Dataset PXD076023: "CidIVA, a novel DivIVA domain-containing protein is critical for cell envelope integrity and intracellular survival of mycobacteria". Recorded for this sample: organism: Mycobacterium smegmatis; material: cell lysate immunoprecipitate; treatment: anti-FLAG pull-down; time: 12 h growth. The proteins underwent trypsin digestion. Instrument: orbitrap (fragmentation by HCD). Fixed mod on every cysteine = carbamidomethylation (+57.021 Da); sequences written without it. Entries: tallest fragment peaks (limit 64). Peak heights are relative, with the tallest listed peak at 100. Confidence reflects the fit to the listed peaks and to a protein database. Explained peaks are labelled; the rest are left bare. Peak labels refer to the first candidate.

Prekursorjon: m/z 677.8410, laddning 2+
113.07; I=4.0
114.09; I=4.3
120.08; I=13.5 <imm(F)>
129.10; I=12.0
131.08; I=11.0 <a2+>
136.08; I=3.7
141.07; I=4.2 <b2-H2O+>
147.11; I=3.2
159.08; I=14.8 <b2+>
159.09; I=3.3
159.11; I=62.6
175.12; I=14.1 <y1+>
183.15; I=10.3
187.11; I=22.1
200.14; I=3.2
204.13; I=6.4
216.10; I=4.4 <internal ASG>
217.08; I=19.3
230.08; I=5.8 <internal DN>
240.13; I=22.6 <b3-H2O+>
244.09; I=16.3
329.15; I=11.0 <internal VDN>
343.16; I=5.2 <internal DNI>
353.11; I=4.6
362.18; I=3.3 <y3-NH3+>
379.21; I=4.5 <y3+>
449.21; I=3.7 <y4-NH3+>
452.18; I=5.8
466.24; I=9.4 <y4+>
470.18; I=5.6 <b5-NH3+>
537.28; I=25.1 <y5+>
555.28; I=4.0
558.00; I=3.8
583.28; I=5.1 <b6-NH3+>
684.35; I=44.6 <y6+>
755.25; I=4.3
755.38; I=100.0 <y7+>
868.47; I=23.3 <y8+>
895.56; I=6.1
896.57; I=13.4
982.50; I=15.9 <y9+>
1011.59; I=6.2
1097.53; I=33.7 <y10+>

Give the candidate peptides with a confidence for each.
GTVDNIAFASGFR (confidence 99%)

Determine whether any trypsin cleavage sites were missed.
No, none.

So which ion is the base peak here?
Ion: y7+. m/z: 755.38. Corresponds to the last 7 residues (AFASGFR), charge 1+.

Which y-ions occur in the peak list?
y1, y3, y4, y5, y6, y7, y8, y9 and y10.

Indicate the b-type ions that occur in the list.
b2.